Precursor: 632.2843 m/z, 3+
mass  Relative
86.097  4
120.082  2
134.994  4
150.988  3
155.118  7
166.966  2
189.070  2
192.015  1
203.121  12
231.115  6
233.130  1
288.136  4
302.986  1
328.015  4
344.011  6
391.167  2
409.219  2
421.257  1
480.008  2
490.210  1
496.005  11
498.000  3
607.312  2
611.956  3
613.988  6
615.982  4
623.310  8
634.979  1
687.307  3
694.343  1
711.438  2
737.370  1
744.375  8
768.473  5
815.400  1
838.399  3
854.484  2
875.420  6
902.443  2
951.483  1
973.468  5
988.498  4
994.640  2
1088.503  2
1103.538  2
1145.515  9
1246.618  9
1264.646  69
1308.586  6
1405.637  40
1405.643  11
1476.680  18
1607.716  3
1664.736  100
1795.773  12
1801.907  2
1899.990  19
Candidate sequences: {"VMGMAPYGDASKYDFSR": "almost certain, 99%"}
PTMs: none; Formula: C83H123N21O26S2; Calculated mass: 1893.8390 Da; Mass error: -4.2 ppm; Cleavages seen: 13 of 16; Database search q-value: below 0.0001; Precursor neutral mass: 1893.831 Da; Residues the ladder does not order: Y13-D14, F15-R17
Labelled peaks:
* 120.082 = F immonium
* 189.070 = MG internal
* 203.121 = a2
* 231.115 = b2
* 288.136 = b3
* 409.219 = y3
* 490.210 = b5
* 687.307 = y5
* 815.400 = y6
* 902.443 = y7
* 973.468 = y8
* 1088.503 = y9
* 1145.515 = y10
* 1308.586 = y11
* 1405.637 = y12
* 1476.680 = y13
* 1607.716 = y14
* 1664.736 = y15
* 1795.773 = y16
Probable second peptide in the scan: QFIMHADFVR/2 at m/z 632.32, with y3 421.257, y6 744.375, y7 875.420, y8 988.498

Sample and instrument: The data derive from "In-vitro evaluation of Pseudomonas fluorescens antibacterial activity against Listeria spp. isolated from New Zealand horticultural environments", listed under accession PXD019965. Source species: Pseudomonas fluorescens. Pseudomonas fluorescens isolates from an apple packhouse that inhibit Listeria on solid media were profiled by whole-cell lysate proteomics to compare secretion system proteins, especially the type VI secretion system, among strains. Four strains were analysed. Experimental condition: material: cells; medium: BHI broth; time: 24 h growth; extract: whole-cell lysate, tryptic digest. For digestion, trypsin was used. Spectra from TripleTOF 6600.